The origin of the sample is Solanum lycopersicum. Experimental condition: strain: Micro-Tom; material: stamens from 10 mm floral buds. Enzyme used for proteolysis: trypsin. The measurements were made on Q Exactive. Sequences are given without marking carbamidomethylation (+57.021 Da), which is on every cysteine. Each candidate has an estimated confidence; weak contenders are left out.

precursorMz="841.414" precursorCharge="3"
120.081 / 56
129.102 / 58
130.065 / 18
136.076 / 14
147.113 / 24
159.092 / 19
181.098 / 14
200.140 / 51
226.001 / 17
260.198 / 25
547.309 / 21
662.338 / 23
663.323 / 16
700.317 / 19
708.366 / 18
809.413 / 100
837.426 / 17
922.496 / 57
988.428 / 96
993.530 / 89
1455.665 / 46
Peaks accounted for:
147.113 → y1
260.198 → y2
547.309 → y5
662.338 → y6
809.413 → y7
922.496 → y8
993.530 → y9
988.428 → b8
129.102 → y1-H2O
700.317 → b12-NH3^2
120.081 → imm. F
159.092 → imm. W
Proposed peptide: KEDLSNWDPTETLALFDSAELK
ID confidence: probable, 90%
Modifications: none | Matched intensity: 74% | Cleavages seen: 8 of 21 | Species: Solanum lycopersicum